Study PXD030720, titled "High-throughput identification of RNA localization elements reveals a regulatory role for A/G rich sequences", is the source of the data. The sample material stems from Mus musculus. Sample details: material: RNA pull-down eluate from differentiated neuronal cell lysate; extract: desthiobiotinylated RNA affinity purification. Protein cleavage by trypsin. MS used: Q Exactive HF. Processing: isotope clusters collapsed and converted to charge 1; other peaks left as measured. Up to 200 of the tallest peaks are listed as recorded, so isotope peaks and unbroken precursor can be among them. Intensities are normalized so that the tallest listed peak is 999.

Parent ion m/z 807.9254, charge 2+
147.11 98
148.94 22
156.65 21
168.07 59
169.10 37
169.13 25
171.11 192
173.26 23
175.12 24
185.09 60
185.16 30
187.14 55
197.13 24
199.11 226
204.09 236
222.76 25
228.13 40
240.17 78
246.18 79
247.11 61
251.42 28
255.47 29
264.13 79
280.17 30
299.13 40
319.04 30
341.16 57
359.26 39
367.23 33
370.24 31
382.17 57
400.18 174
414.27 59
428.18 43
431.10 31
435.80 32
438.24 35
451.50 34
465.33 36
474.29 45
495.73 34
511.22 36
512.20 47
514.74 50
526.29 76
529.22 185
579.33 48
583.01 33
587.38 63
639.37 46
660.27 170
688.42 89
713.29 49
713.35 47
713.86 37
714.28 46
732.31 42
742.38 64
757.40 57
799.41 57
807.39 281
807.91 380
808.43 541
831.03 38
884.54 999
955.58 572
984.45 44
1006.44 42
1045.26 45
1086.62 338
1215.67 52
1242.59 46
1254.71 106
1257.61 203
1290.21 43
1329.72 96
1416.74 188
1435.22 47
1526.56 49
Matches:
#1 TPSNEMAPVTIDLVK, almost certain
Mods: none
Molecular formula: C70H119N17O24S
Monoisotopic mass: 1613.8335 Da
Mass error: +1.7 ppm
Explained intensity: 56%
Cleavages seen: 13 of 14
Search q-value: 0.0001
Source protein: PAX3- and PAX7-binding protein 1 (Paxbp1, P58501)
Protein positions: 380-394
Species: Mus musculus
Identified fragments: 147.11 y1, 246.18 y2, 359.26 y3, 474.29 y4, 587.38 y5, 688.42 y6, 884.54 y8, 955.58 y9, 1086.62 y10, 1215.67 y11, 1329.72 y12, 1416.74 y13, 757.40 y14²⁺, 199.11 b2, 400.18 b4, 529.22 b5, 660.27 b6, 382.17 b4-H2O, 511.22 b5-H2O, 512.20 b5-NH3, 713.29 b7-H2O, 714.28 b7-NH3, 171.11 a2, 799.41 precursor-NH3²⁺, 169.10 int AP, 169.13 int PV-CO, 185.09 int PS, 197.13 int PV, 299.13 int PSN, 428.18 int PSNE, 526.29 int PVTID, 639.37 int PVTIDL